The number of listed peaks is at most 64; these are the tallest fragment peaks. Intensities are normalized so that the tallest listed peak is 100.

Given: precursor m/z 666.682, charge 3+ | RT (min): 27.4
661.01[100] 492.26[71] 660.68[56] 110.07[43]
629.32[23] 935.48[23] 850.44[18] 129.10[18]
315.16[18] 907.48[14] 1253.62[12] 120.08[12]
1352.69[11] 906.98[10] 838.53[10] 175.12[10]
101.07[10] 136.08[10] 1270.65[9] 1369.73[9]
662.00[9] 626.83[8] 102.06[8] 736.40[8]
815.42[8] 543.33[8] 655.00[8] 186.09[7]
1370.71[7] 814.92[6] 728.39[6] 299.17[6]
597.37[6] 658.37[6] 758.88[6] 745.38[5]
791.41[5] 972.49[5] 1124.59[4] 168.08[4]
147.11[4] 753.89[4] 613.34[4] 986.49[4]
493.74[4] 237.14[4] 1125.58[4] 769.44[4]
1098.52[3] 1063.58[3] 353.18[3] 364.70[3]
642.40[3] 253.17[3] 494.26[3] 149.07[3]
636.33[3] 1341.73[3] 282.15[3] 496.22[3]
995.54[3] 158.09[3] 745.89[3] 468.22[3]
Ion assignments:
- 175.12: y1
- 492.26: y4
- 629.32: y5
- 315.16: y5 2+
- 728.39: y6
- 364.70: y6 2+
- 493.74: y8 2+
- 814.92: y13 2+
- 850.44: y14 2+
- 906.98: y15 2+
- 935.48: y16 2+
- 186.09: b2
- 299.17: b3
- 1270.65: b11
- 1369.73: b12
- 753.89: b13 2+
- 168.08: b2-H2O
- 282.15: b3-NH3
- 353.18: b4-NH3
- 769.44: b7-NH3
- 995.54: b9-NH3
- 1253.62: b11-NH3
- 626.83: b11-H2O 2+
- 1352.69: b12-NH3
- 745.38: b13-NH3 2+
- 101.07: a1
- 158.09: a2
- 660.68: precursor-H2O 3+
- 661.01: precursor-NH3 3+
- 237.14: int(VH)
- 102.06: imm E
- 110.07: imm H
- 120.08: imm F
- 136.08: imm Y
- 815.42: y13 2+ M+1
- 907.48: y15 2+ M+1
Call: QGLAIRFPEEEVHPYGR 99%
PTMs: none
Chemical formula: C90H136N26O26
Intensity explained: 78%
Precursor neutral mass: 1997.024 Da
Order taken from the database: I5-E9, P14-G16

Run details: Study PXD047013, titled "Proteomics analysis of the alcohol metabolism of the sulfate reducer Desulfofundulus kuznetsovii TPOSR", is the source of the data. The sample was prepared from Desulfofundulus sp. TPOSR. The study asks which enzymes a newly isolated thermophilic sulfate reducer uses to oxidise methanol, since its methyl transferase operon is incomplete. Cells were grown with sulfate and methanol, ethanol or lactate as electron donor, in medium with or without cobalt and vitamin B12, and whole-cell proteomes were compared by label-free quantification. The sample: strain: TPOSR (DSM 110707); genome: GCF_011393055.1; material: cells; treatment: lactate (20 mM) as electron donor; time: mid-exponential phase. Enzyme used for proteolysis: trypsin. Spectra were recorded on Orbitrap Exploris 480 using HCD fragmentation.